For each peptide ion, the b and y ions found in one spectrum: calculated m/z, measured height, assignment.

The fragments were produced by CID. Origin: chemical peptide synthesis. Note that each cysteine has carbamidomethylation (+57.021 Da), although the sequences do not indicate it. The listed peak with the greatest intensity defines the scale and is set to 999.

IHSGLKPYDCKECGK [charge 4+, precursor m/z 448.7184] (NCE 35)
147.113 9 y1
169.595 1 b3^2
198.106 1 b4^2
204.134 16 y2
245.150 2 b7^3
247.107 12 y4^2
251.150 443 b2
254.648 2 b5^2
261.116 25 y6^3
299.458 4 y7^3
299.504 4 b8^3
311.155 27 y5^2
337.847 54 b9^3
338.182 54 b3
364.165 77 y3
367.221 24 b7^2
386.164 3 y9^3
391.170 46 y6^2
391.190 46 b10^3
395.204 40 b4
428.862 36 y10^3
433.889 28 b11^3
448.684 1 y7^2
448.753 1 b8^2
476.903 32 b12^3
493.208 123 y4
506.267 999 b9^2
508.288 303 b5
530.215 67 y8^2
530.246 67 b13^3
549.254 79 b14^3
578.742 859 y9^2
586.282 38 b10^2
621.302 21 y5
636.383 85 b6
642.789 32 y10^2
650.329 13 b11^2
699.331 14 y11^2
714.851 3 b12^2
727.842 21 y12^2
733.436 16 b7
771.358 24 y13^2
781.333 17 y6
839.887 1 y14^2
896.360 17 y7
896.499 17 b8
1011.526 2 b9
1059.423 2 y8
1156.476 3 y9

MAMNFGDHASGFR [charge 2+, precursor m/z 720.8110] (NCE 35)
203.085 4 b2
322.187 49 y2
334.125 32 b3
337.672 47 y6^2
379.209 104 y3
395.186 23 y7^2
448.168 98 b4
452.676 17 b8^2
466.241 301 y4
488.194 55 b9^2
497.230 180 y9^2
537.278 290 y5
554.252 360 y10^2
560.221 105 b11^2
595.237 191 b5
619.772 999 y11^2
652.258 113 b6
655.291 358 y12^2
674.337 746 y6
767.285 117 b7
789.364 155 y7
846.385 845 y8
904.344 167 b8
975.381 221 b9
993.454 436 y9
1062.413 96 b10
1107.497 273 y10
1119.435 44 b11
1238.537 98 y11
1266.503 105 b12
1309.574 12 y12

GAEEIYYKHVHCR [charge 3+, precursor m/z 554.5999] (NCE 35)
168.078 1 y2^2
175.119 11 y1
258.108 61 b3
286.142 58 y4^2
335.150 46 y2
354.672 122 y5^2
387.151 121 b4
418.719 99 y6^2
472.209 355 y3
500.235 480 b5
500.251 480 y7^2
546.261 128 b9^2
571.277 123 y4
581.782 639 y8^2
595.796 134 b10^2
638.324 911 y9^2
663.298 35 b6
664.325 39 b11^2
702.846 999 y10^2
708.336 180 y5
744.340 16 b12^2
767.367 928 y11^2
802.886 6 y12^2
826.362 30 b7
836.431 22 y6
954.457 9 b8
999.494 11 y7
1091.516 4 b9
1162.557 2 y8
1190.584 6 b10

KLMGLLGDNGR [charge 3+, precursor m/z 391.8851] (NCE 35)
121.597 2 b2^2
175.119 15 y1
187.117 6 b3^2
231.109 37 y4^2
232.140 40 y2
242.186 74 b2
259.620 446 y5^2
272.170 16 b5^2
316.162 416 y6^2
328.712 563 b6^2
346.183 124 y3
357.223 218 b7^2
372.704 31 y7^2
373.227 50 b3
401.214 44 y8^2
414.736 51 b8^2
430.248 37 b4
461.210 213 y4
466.735 77 y9^2
471.758 45 b9^2
500.268 46 b10^2
518.232 999 y5
523.277 27 y10^2
543.332 809 b5
631.316 37 y6
656.416 283 b6
713.438 16 b7
801.421 1 y8
828.465 3 b8
932.462 1 y9

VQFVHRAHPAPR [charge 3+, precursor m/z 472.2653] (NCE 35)
172.108 1 y3^2
175.119 6 y1
220.634 16 y4^2
228.134 77 b2
272.172 9 y2
289.164 8 y5^2
306.169 1 b5^2
324.682 1 y6^2
343.209 4 y3
375.203 43 b3
384.219 10 b6^2
402.733 57 y7^2
419.738 7 b7^2
440.262 179 y4
474.271 10 b4
488.267 65 b8^2
520.797 94 y9^2
536.794 4 b9^2
572.312 9 b10^2
577.320 16 y5
594.331 999 y10^2
611.330 12 b5
620.839 9 b11^2
648.358 17 y6
658.360 81 y11^2
767.431 5 b6
804.459 1 y7
838.468 8 b7
941.518 1 y8
975.527 7 b8

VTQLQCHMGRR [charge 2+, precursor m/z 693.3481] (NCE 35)
201.123 14 b2
328.674 97 y5^2
329.182 162 b3
388.242 76 y3
408.689 49 y6^2
434.211 44 b7^2
442.266 155 b4
472.719 56 y7^2
499.731 85 b8^2
519.282 128 y4
528.242 49 b9^2
529.261 212 y8^2
570.325 43 b5
606.292 292 b10^2
643.814 679 y10^2
656.341 388 y5
730.355 29 b6
816.372 135 y6
867.414 278 b7
944.430 9 y7
998.455 301 b8
1055.476 88 b9
1057.514 20 y8
1185.573 46 y9
1211.577 999 b10

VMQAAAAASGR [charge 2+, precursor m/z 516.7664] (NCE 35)
175.119 30 y1
231.116 183 b2
231.127 183 y5^2
232.140 266 y2
266.646 3 y6^2
302.164 17 y7^2
319.172 630 y3
359.175 369 b3
390.210 856 y4
401.712 900 y9^2
430.212 348 b4
461.247 999 y5
467.232 161 y10^2
501.249 526 b5
532.284 975 y6
572.286 603 b6
603.321 696 y7
643.323 584 b7
674.358 772 y8
714.360 487 b8
801.392 275 b9
802.417 881 y9
858.414 14 b10
933.457 15 y10